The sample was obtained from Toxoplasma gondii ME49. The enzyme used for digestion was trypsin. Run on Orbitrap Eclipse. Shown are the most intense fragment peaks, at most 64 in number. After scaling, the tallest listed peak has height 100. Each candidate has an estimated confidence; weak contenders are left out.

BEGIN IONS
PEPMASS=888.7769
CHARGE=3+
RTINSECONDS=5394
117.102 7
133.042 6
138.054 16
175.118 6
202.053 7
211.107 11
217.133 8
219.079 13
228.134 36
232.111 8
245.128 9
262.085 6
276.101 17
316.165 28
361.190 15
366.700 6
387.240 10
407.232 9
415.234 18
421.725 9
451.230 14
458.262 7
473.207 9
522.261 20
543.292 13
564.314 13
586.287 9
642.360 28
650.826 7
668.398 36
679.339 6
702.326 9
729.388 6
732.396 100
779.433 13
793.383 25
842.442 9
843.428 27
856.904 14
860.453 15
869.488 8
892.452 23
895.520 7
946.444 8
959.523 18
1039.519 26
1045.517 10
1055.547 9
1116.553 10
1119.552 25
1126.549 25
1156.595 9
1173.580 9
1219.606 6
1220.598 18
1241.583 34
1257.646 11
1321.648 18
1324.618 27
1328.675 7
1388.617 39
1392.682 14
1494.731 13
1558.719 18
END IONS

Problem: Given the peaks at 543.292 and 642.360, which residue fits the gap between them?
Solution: Taking the difference yields 99.068, in agreement with valine (V), residue mass 99.068.

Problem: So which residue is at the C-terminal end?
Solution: That is lysine (K).

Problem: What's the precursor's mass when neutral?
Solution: First m/z − 1.00728, then × 3: 2663.309 Da.

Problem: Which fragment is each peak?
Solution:
- 133.042: immonium C(cam)
- 211.107: b2-NH3
- 228.134: b2
- 316.165: internal PFA
- 366.700: y6++
- 407.232: y3
- 415.234: internal PFAV
- 421.725: y7-H2O++
- 458.262: y4-CH4SO
- 473.207: internal PIDM[+15.9949]
- 522.261: y4
- 543.292: b5
- 586.287: internal PIDM[+15.9949]I
- 642.360: b6
- 668.398: y6-CH4SO
- 732.396: y6
- 842.442: y7-H2O
- 843.428: y7-NH3
- 860.453: y7
- 869.488: b9
- 895.520: y8-CH4SO
- 946.444: y17-NH3++
- 959.523: y8
- 1055.547: y9-CH4SO
- 1119.552: y9
- 1156.595: y10-CH4SO
- 1173.580: b12
- 1220.598: y10
- 1257.646: y11-CH4SO
- 1321.648: y11
- 1392.682: y12

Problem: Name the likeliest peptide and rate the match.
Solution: VQPFAVGGLSGC[+57.0215]VATTC[+57.0215]VQPIDM[+15.9949]IK, very strong

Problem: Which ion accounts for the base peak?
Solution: The m/z 732.396 peak is y6, meaning the last 6 residues (PIDMIK), charge 1+.